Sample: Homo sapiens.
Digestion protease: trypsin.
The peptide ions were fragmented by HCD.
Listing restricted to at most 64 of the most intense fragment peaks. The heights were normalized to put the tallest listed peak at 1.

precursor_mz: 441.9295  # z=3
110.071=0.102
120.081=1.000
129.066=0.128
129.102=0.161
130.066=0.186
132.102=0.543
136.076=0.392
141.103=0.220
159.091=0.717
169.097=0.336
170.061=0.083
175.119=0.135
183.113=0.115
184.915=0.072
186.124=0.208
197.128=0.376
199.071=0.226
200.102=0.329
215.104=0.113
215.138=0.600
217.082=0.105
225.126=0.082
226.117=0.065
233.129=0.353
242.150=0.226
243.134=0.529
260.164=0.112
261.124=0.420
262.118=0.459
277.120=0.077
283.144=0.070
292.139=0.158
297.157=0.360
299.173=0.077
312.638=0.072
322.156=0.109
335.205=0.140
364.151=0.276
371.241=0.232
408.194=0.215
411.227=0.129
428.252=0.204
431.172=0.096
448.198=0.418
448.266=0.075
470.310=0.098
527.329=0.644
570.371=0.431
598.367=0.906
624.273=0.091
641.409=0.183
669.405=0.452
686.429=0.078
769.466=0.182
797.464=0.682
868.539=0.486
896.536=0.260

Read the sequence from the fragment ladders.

Precursor m/z = 441.9295, charge = 3+, neutral mass = 1322.767 Da.

y series | from C-terminus | start H2O + H+ (19.018):
y1 132.102: +113.084 = L/I
y2 260.164: +128.062 = Q
y4 428.252: +168.088 = a gap that fits A + P (order open)
Last y -> MH+ (whole peptide): 895.52 = a gap of unknown composition

b ladder from the N-terminus, baseline proton = 1.007:
b 371.241: +370.234 = a gap of unknown composition
b 470.310: +99.069 = V
b 527.329: +57.019 = G
b 598.367: +71.038 = A
b 669.405: +71.038 = A
b 797.464: +128.059 = Q
b 896.536: +99.072 = V

Sequence with mass gaps: [370.234 Da]VGAAQV[168.088 Da]QL. Leu and Ile weigh the same, so both are written L.

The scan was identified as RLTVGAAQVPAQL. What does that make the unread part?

370.234 Da is RLT, whose residues add up to 370.233.
168.088 Da is PA, whose residues add up to 168.090.
Peptide mass: 1322.767 Da (calculated).

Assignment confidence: 99%
Interpreted peaks:
mz,ion
132.102,y1
186.124,b3^2+
200.102,int. GAA
242.150,y2-H2O
243.134,y2-NH3
260.164,y2
297.157,int. PAQ
299.173,int. AQV
335.205,b7^2+
371.241,b3
411.227,y4-NH3
428.252,y4
470.310,b4
527.329,b5
570.371,a6
598.367,b6
641.409,a7
669.405,b7
769.466,a8
797.464,b8
868.539,a9
896.536,b9